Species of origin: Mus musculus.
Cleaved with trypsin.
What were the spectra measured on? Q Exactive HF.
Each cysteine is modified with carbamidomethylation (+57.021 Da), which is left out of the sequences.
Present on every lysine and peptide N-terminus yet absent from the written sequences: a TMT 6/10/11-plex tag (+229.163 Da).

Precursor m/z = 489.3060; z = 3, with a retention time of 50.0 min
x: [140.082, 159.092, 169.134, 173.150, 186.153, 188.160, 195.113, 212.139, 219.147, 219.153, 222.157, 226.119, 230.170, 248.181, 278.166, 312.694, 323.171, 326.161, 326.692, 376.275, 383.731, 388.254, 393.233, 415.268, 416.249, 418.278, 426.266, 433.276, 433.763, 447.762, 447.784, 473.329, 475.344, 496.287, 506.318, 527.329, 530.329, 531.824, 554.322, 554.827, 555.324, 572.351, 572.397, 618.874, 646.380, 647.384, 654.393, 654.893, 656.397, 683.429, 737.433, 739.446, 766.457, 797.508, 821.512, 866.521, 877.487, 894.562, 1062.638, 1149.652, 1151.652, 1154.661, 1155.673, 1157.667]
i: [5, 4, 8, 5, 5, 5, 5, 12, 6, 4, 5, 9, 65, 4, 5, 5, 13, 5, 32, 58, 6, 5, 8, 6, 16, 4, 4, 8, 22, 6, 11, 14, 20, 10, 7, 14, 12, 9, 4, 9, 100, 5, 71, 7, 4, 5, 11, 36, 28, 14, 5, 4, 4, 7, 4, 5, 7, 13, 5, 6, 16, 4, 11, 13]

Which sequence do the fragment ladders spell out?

With a charge of 3+, the precursor at m/z 489.3060 amounts to 1464.896 Da as a neutral molecule.

The y series is read from the C-terminus and starts from water plus a proton (19.018):
y1 376.275: +357.257 = K(+229.16)
y2 475.344: +99.069 = V
y3 572.397: +97.053 = P
y5 797.508: +225.111 = a mass that would fit P + Q
y6 894.562: +97.054 = P
From the final y ion to the full peptide (MH+): 571.34 = a mass that would fit R + W, after taking off the terminal +229.16

b series | from N-terminus | start H+ (1.007):
b1 416.249: +415.242 = W with the terminal +229.16
b2 572.351: +156.102 = R
b4 766.457: +194.106 = tentatively P + P

The complement of y 797.508 lies 97.05 from b 766.457: P
The complement of y 572.397 lies 128.06 from b 766.457: Q

Record: peptide WRPPQPVK, matched; mass 1464.897 Da, calculated.

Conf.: 0.99
Fragment annotation: 159.092 = immonium W, 195.113 = int(PP), 226.119 = int(PQ), 230.170 = intact tag, 278.166 = b_2-NH3++, 323.171 = int(PPQ), 326.692 = b_3-NH3++, 376.275 = y_1+, 383.731 = b_4++, 388.254 = a_1+, 416.249 = b_1+, 447.762 = b_5++, 447.784 = y_6++, 475.344 = y_2+, 496.287 = b_6++, 555.324 = b_2-NH3+, 572.351 = b_2+, 572.397 = y_3+, 683.429 = y_4-NH3+, 766.457 = b_4+, 797.508 = y_5+, 877.487 = b_5-NH3+, 894.562 = y_6+